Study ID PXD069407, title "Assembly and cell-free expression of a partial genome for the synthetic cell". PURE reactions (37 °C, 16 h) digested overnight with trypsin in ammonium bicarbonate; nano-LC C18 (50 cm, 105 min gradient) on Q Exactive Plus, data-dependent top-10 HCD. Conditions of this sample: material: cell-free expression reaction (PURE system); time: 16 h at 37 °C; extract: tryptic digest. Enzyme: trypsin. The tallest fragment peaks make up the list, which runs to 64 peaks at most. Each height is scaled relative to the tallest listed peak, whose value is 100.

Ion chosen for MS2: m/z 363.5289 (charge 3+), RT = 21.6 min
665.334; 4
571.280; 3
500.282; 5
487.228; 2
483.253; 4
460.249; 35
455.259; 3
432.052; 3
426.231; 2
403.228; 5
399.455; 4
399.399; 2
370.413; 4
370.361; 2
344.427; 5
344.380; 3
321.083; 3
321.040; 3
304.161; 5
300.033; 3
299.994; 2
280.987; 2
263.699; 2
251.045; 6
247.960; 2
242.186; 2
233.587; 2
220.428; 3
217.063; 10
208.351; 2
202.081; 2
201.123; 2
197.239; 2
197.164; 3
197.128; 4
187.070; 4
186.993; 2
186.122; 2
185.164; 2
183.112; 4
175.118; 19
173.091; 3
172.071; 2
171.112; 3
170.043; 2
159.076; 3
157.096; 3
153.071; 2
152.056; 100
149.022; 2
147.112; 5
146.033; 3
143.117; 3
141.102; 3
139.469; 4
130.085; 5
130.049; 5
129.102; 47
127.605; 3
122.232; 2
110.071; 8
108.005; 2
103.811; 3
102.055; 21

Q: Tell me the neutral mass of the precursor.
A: Neutral mass = 3 × (m/z − 1.00728) = 1087.565 Da.

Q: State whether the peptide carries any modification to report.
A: No.

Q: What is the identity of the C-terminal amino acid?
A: Arginine [R].

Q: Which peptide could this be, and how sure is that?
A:
* KISNGEGVER (0.99)

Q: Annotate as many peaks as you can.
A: 175.12 y1 | 304.16 y2 | 403.23 y3 | 460.25 y4 | 242.19 b2 | 500.28 b5 | 571.28 y5-H2O | 426.23 b4-NH3 | 483.25 b5-NH3 | 102.06 immonium E

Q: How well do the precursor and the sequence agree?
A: m/z calculated: 363.5280. Resulting error: +2.5 ppm.

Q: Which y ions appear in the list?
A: y1, y2, y3 and y4.

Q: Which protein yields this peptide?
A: Large ribosomal subunit protein bL19 (rplS, P0A7K8, Escherichia coli), residues 63 to 72.